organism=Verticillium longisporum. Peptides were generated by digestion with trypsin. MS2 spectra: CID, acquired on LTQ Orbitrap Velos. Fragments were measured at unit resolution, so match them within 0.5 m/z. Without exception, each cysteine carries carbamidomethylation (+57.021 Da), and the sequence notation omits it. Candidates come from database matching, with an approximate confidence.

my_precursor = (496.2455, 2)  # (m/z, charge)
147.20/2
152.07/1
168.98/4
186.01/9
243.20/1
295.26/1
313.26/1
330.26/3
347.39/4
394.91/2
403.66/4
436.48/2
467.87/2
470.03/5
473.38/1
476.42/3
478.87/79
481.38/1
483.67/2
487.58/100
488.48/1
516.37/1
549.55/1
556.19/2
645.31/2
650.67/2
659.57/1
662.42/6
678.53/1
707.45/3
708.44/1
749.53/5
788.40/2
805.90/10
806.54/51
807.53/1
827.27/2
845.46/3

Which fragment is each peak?
b2 = 186.01, y3 = 347.39, y7^2 = 403.66, y4 = 476.42, prec-H2O^2 = 487.58, y5 = 662.42, y6 = 749.53, y7 = 806.54, y7 isotope = 807.53, b8 = 845.46

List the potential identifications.
GQGSWESIK (0.99)

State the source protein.
GH16 domain-containing protein (BN1708_014524, A0A0G4LWE0), residues 489 to 497; number of other genes with the same peptide: 4.

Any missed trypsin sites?
No site was missed.

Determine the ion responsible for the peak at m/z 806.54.
At m/z 806.54 the ion is y7, which denotes the last 7 residues (GSWESIK), charge 1+.

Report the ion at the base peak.
The peak at m/z 487.58 is prec-H2O^2: the whole peptide after loss of water.